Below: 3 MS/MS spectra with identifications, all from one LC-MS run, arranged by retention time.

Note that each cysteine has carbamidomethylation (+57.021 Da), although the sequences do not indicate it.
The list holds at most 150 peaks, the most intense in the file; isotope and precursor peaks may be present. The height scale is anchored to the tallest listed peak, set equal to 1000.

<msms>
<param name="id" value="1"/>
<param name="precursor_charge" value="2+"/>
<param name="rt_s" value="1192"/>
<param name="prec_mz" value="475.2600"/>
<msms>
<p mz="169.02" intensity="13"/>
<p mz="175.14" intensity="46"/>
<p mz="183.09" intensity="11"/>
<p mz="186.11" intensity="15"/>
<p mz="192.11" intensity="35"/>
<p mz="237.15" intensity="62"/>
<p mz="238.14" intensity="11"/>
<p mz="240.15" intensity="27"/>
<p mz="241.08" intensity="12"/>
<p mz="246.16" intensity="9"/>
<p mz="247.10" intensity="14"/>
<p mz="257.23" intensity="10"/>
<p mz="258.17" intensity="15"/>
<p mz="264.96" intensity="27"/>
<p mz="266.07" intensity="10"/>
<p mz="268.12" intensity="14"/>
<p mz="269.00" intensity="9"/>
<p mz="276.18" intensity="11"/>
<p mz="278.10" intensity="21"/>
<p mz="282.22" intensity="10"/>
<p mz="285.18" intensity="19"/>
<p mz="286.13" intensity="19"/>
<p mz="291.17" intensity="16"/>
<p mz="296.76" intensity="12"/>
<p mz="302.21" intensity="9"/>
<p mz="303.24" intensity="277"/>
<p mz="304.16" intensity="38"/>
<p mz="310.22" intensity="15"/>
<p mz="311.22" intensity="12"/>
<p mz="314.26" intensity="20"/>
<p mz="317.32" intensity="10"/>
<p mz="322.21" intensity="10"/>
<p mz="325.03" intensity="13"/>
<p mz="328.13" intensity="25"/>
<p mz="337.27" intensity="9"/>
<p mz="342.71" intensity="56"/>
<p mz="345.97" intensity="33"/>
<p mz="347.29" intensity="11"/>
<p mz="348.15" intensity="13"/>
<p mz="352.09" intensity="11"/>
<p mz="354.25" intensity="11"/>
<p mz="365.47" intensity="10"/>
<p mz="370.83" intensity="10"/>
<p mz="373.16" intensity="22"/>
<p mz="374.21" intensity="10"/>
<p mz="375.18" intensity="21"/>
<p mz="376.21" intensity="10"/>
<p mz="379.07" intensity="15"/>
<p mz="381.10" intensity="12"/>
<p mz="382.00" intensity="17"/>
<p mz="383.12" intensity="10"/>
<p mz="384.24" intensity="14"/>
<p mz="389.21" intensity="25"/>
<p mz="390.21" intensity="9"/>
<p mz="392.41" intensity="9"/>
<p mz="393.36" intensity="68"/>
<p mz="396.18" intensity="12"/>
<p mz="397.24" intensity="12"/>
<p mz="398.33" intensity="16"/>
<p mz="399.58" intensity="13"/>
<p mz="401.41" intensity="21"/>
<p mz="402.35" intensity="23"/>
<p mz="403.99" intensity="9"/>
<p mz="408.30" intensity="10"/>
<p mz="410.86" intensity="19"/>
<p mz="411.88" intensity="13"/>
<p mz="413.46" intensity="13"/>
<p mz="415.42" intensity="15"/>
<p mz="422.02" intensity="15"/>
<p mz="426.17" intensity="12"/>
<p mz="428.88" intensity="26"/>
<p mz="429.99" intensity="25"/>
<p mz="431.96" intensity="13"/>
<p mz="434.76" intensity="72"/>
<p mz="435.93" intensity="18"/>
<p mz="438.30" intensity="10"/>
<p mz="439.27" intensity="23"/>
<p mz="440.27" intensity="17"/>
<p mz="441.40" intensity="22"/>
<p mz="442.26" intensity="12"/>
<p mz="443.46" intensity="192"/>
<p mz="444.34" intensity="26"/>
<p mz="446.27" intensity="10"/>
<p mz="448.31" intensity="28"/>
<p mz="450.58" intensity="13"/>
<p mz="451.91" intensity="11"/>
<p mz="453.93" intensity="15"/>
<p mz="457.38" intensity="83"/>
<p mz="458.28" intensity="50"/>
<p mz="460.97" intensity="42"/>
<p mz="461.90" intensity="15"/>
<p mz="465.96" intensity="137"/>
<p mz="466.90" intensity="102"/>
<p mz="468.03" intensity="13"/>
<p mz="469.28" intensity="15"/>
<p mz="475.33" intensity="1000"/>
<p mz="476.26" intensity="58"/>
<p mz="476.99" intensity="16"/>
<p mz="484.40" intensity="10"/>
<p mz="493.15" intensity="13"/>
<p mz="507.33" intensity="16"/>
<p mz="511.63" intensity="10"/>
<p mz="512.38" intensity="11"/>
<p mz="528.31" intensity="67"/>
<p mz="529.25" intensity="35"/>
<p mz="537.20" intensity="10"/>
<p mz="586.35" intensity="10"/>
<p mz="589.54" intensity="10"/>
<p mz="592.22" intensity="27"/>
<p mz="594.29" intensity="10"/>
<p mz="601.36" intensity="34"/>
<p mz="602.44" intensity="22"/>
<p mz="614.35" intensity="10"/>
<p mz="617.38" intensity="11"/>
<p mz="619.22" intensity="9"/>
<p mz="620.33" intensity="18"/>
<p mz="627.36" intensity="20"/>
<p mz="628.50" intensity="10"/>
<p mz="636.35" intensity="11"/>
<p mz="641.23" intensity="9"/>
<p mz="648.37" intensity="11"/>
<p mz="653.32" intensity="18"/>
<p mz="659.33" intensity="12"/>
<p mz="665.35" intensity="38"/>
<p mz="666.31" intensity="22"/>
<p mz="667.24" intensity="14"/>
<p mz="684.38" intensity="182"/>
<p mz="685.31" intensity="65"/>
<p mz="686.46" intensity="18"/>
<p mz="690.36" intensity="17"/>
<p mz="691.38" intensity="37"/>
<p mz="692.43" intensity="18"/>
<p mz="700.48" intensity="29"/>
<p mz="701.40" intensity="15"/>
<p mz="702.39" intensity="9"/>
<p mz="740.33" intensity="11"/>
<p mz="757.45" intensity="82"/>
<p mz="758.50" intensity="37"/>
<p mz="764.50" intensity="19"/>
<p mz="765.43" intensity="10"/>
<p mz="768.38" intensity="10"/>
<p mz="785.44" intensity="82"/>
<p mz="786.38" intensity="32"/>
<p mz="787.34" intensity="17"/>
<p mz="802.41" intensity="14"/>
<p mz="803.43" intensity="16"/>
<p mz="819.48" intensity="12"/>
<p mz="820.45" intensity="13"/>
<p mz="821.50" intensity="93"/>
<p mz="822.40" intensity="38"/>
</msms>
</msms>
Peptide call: KGVGAVM[+15.9949]GSK (0.95)
Intensity explained: 11%; Cleavages seen: 5 of 9; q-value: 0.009; Residues the ladder does not order: G4-V6, G8-K10
Fragment matches: y3 291.17, y4 438.30, y7 665.35, y8 764.50, y9 821.50, b2 186.11, b3 285.18, b6 512.38, b7 659.33, b9-H2O 785.44, p-H2O²⁺ 465.96, y7+i 666.31, y8+i 765.43, y9+i 822.40

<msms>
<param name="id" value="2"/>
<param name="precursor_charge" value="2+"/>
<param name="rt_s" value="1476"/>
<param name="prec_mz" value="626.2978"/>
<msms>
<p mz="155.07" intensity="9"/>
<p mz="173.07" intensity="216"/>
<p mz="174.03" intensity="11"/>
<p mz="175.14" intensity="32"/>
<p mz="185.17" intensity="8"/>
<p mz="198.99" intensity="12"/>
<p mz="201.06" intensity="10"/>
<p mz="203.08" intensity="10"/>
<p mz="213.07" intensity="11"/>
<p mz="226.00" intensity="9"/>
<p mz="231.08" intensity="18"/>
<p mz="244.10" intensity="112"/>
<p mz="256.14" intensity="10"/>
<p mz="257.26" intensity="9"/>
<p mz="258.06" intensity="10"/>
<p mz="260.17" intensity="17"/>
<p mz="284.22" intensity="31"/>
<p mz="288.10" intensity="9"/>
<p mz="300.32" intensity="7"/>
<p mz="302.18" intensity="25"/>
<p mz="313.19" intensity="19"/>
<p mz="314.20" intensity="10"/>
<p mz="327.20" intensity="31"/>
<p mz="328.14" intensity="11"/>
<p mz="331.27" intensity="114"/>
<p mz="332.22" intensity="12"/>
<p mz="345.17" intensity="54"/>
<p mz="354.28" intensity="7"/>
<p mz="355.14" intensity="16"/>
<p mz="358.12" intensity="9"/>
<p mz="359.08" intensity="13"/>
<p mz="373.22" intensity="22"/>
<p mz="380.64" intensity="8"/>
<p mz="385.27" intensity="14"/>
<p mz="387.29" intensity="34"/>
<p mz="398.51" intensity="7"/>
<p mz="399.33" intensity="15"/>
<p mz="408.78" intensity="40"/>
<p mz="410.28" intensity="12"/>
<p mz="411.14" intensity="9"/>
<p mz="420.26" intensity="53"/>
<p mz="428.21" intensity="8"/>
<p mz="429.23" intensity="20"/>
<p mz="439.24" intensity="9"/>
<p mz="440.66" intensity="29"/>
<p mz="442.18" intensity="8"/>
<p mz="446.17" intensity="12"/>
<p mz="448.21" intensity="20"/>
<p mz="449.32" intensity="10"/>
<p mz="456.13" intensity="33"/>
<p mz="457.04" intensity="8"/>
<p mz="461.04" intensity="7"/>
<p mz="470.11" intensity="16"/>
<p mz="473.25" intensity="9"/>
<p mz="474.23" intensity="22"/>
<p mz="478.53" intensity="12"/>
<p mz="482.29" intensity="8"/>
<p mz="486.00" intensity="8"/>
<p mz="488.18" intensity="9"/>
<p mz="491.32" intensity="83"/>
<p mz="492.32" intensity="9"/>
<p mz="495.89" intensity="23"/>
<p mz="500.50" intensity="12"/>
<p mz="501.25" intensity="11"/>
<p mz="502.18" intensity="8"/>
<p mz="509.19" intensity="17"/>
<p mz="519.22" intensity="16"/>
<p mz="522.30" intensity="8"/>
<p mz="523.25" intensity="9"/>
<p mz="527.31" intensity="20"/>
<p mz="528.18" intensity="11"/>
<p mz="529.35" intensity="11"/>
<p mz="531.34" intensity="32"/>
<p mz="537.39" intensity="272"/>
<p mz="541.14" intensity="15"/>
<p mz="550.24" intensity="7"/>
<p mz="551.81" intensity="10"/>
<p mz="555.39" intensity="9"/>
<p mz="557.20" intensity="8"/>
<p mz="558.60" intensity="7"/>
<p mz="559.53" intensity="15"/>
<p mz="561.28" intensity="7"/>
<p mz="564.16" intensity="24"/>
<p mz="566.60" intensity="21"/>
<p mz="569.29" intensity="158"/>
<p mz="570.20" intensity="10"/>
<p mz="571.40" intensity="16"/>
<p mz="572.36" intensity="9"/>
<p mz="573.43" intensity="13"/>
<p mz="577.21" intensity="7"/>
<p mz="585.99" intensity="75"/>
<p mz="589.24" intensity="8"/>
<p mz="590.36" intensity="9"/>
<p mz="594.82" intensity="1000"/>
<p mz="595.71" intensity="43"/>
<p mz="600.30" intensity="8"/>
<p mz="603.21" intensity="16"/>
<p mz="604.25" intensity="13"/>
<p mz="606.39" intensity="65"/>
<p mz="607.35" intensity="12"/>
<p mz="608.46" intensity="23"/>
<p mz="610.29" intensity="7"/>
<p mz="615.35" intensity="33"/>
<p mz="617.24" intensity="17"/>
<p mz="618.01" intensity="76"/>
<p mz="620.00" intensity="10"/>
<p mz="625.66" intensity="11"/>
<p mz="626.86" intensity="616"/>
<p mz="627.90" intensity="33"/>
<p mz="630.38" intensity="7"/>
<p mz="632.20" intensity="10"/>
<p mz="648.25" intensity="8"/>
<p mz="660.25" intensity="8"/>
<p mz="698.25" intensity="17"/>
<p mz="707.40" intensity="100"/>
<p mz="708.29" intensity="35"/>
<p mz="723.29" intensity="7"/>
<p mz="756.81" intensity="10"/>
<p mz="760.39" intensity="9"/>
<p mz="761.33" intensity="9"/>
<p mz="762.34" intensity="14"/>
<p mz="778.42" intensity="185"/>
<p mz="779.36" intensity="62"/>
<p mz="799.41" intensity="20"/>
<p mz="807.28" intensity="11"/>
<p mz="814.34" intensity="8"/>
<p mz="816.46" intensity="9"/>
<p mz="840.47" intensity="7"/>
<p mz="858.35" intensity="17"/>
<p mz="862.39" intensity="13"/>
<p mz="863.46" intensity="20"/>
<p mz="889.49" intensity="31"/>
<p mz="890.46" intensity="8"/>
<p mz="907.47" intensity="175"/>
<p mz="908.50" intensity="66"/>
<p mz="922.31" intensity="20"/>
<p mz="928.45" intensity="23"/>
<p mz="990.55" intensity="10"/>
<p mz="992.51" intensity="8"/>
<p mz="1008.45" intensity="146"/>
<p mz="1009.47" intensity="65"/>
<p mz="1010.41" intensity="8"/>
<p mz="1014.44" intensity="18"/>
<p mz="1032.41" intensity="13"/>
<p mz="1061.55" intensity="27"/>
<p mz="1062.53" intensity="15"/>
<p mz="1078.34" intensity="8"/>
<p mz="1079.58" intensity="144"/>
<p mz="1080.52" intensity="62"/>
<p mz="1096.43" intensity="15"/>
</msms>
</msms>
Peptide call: TAATEATDACIK (0.99)
Intensity explained: 31%; Cleavages seen: 8 of 11; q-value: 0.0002; Residues the ladder does not order: T1-A2, C10-K12
Fragment matches: y3 420.26, y4 491.32, y5 606.39, y6 707.40, y7 778.42, y8 907.47, y9 1008.45, y10 1079.58, b2 173.07, b3 244.10, b4 345.17, y8-H2O 889.49, y10-H2O 1061.55, b4-H2O 327.20, b6-H2O 527.31, y4+i 492.32, y5+i 607.35, y6+i 708.29, y7+i 779.36, y8-H2O+i 890.46, y8+i 908.50, y9+i 1009.47, y10-H2O+i 1062.53, y10+i 1080.52

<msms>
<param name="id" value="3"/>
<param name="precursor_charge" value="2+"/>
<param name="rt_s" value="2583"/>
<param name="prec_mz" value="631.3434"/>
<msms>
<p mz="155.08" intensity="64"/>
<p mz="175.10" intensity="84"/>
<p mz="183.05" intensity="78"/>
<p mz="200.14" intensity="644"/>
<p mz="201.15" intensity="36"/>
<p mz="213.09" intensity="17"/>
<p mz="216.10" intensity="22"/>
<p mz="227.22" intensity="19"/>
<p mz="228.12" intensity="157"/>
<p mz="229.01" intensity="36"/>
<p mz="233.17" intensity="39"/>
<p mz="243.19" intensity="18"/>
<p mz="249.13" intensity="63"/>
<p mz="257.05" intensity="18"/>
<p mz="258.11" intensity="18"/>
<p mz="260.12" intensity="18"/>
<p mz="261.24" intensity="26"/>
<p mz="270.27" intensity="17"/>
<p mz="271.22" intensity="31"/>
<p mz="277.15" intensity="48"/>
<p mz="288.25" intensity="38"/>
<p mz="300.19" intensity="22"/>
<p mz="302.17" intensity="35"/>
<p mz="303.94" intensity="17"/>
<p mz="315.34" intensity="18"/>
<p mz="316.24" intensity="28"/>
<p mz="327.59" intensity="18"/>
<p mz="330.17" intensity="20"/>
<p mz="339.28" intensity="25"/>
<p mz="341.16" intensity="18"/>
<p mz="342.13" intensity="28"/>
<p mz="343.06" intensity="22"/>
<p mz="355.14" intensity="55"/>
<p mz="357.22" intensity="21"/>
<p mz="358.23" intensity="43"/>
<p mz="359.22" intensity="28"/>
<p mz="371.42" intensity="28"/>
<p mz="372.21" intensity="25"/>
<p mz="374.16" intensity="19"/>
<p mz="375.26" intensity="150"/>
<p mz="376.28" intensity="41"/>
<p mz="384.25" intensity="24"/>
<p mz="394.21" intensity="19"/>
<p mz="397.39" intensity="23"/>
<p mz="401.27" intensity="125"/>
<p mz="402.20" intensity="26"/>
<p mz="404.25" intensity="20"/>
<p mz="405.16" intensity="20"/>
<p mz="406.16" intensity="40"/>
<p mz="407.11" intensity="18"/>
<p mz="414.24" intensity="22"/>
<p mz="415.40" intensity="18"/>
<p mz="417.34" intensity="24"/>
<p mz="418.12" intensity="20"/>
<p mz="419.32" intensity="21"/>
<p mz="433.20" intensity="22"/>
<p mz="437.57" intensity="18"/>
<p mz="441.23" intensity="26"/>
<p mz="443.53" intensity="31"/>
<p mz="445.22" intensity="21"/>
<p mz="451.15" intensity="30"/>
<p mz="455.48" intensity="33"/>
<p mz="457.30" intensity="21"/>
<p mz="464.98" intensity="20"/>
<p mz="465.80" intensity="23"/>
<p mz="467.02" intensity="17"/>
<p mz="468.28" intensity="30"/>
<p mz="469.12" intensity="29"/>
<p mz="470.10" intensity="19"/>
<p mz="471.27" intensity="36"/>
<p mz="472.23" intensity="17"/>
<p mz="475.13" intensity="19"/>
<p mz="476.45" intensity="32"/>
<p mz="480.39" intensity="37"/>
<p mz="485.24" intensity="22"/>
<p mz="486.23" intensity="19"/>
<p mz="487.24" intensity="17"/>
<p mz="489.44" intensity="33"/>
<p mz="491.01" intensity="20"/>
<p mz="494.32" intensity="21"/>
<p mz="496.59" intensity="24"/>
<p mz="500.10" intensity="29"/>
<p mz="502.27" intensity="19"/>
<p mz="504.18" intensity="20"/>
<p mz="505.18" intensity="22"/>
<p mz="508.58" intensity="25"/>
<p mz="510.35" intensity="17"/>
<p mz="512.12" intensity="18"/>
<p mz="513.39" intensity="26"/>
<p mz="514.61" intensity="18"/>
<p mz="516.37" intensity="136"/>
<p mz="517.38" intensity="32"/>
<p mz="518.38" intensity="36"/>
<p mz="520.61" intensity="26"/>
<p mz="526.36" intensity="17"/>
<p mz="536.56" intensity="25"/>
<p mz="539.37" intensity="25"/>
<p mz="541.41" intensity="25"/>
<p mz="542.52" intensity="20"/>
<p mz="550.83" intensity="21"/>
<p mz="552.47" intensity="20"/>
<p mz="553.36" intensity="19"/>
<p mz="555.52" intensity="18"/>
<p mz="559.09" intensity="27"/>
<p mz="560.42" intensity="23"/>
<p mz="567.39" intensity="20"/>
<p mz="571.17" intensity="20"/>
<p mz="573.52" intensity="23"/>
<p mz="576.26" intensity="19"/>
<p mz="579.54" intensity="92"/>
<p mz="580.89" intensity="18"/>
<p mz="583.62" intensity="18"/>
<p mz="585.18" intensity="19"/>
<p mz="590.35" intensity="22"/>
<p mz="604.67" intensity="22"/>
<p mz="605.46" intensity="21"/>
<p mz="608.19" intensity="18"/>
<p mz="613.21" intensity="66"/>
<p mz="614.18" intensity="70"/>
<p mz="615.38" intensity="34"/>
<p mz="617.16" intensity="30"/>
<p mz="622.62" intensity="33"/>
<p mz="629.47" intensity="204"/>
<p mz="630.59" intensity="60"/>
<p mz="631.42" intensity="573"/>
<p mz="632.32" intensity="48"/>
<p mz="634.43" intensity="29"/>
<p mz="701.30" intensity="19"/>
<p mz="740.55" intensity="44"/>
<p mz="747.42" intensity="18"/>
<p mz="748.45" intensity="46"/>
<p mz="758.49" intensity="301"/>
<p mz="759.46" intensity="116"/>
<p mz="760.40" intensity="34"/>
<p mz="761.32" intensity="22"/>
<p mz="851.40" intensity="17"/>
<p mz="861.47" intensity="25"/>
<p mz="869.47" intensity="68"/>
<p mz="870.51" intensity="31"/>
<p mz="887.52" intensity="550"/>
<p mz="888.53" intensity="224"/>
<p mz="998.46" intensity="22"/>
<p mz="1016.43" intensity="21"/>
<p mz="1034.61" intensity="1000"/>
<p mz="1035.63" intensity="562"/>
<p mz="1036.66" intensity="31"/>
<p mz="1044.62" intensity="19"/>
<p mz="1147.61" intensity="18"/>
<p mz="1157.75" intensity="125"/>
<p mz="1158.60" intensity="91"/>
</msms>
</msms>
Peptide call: NLFEELDLLR (0.99)
Intensity explained: 51%; Cleavages seen: 7 of 9; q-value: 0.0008; Residues the ladder does not order: N1-L2, E5-L6
Fragment matches: y1 175.10, y2 288.25, y3 401.27, y4 516.37, y6 758.49, y7 887.52, y8 1034.61, b2 228.12, b3 375.26, b7 861.47, y2-NH3 271.22, y6-H2O 740.55, y7-H2O 869.47, b3-H2O 357.22, b3-NH3 358.23, a2 200.14, b3+i 376.28, y3+i 402.20, y4+i 517.38, y6+i 759.46, y7+i 888.53, y8+i 1035.63

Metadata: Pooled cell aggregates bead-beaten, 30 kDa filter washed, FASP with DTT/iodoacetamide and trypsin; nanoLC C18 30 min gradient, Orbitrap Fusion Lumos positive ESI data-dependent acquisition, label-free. Sample conditions: organism: enrichment culture (Acetobacterium wieringae and Comamonas sp.); material: cells; medium: H2/bicarbonate minimal medium; treatment: isoprene; time: 10 days. Proteins were digested with trypsin. Instrument: Orbitrap Fusion Lumos; fragmentation: HCD. Expect fragment mass errors of up to 0.5 m/z.